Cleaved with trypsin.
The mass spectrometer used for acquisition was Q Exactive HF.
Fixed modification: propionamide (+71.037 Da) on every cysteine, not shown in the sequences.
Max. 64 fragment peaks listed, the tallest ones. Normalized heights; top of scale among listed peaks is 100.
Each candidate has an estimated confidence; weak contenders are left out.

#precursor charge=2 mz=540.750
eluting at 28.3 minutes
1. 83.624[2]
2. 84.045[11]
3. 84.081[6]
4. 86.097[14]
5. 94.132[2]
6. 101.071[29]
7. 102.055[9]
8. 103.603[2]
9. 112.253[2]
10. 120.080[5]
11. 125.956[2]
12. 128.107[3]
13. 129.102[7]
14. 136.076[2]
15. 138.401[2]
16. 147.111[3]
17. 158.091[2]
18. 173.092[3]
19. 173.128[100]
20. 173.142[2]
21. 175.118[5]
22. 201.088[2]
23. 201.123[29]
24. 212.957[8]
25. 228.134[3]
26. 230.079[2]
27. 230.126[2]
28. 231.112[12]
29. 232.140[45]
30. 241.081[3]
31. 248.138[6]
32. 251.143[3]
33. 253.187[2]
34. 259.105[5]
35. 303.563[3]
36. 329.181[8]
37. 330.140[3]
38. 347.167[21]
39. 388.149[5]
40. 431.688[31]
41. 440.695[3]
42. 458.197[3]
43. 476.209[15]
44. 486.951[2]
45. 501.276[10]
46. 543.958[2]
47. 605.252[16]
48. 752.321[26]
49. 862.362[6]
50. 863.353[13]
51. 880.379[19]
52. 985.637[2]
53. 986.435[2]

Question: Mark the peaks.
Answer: {"84.05": "E-H2O immonium", "101.07": "Q immonium", "102.06": "E immonium", "120.08": "F immonium", "158.09": "y1-NH3", "173.13": "a2", "175.12": "y1", "201.12": "b2", "228.13": "VQ internal", "232.14": "y2", "329.18": "b3", "330.14": "y3-NH3", "347.17": "y3", "431.69": "y7-H2O^2", "440.70": "y7^2", "458.20": "y4-H2O", "476.21": "y4", "605.25": "y5", "752.32": "y6", "862.36": "y7-H2O", "863.35": "y7-NH3", "880.38": "y7"}

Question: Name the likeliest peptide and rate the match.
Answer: TVQFEEN(deam)GR
Est. probability: 99%

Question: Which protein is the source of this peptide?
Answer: T-complex protein 1 subunit gamma (CCT3, Q3T0K2), residues 182 to 190.

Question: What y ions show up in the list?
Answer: y1, y2, y3, y4, y5, y6 and y7.

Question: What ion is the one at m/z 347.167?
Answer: The ion at m/z 347.167 is y3, corresponding to the last 3 residues (NGR), charge 1+.